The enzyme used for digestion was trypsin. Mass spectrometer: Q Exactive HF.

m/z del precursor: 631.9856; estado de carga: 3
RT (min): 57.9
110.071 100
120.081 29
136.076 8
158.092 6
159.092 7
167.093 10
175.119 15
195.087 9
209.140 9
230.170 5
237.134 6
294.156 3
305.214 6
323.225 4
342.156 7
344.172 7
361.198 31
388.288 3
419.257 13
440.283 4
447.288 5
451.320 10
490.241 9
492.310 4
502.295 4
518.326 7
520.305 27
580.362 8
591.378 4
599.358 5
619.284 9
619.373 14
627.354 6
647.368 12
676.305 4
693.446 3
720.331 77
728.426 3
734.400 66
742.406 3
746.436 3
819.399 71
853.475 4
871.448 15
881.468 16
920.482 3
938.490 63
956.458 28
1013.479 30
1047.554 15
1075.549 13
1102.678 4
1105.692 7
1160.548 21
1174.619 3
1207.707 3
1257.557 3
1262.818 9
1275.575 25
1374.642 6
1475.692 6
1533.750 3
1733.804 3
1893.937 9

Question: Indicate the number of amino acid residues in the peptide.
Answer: 13 residues long.

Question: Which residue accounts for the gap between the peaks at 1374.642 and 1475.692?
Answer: The gap comes to 101.050. The residue that fits is threonine (T), residue mass 101.048.

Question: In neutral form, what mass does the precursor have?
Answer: Result 1892.935 Da; calc: (m/z − 1.00728) × 3.

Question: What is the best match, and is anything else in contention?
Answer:
* [TMTpro]-NTVDFGHVTEEWR (99%)

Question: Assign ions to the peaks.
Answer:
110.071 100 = immonium H
120.081 29 = immonium F
136.076 8 = unknown
158.092 6 = y1-NH3
159.092 7 = immonium W
167.093 10 = int(GH-CO)
175.119 15 = y1
195.087 9 = int(GH)
209.140 9 = int(HV-CO)
230.170 5 = unknown
237.134 6 = int(HV)
294.156 3 = int(GHV)
305.214 6 = cleaved tag
323.225 4 = unknown
342.156 7 = int(FGH)
344.172 7 = y2-NH3
361.198 31 = y2
388.288 3 = unknown
419.257 13 = b1
440.283 4 = unknown
447.288 5 = unknown
451.320 10 = unknown
490.241 9 = y3
492.310 4 = a2
502.295 4 = b2-H2O
518.326 7 = unknown
520.305 27 = b2
580.362 8 = unknown
591.378 4 = a3
599.358 5 = unknown
619.284 9 = y4
619.373 14 = b3
627.354 6 = unknown
647.368 12 = unknown
676.305 4 = unknown
693.446 3 = unknown
720.331 77 = y5
728.426 3 = unknown
734.400 66 = b4
742.406 3 = unknown
746.436 3 = unknown
819.399 71 = y6
853.475 4 = a5
871.448 15 = unknown
881.468 16 = b5
920.482 3 = b6-H2O
938.490 63 = b6
956.458 28 = y7
1013.479 30 = y8
1047.554 15 = a7
1075.549 13 = b7
1102.678 4 = unknown
1105.692 7 = unknown
1160.548 21 = y9
1174.619 3 = b8
1207.707 3 = unknown
1257.557 3 = y10-H2O
1262.818 9 = unknown
1275.575 25 = y10
1374.642 6 = y11
1475.692 6 = y12
1533.750 3 = b11
1733.804 3 = unknown
1893.937 9 = prec

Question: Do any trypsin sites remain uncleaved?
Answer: None.

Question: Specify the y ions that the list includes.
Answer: y1, y2, y3, y4, y5, y6, y7, y8, y9, y10, y11 and y12.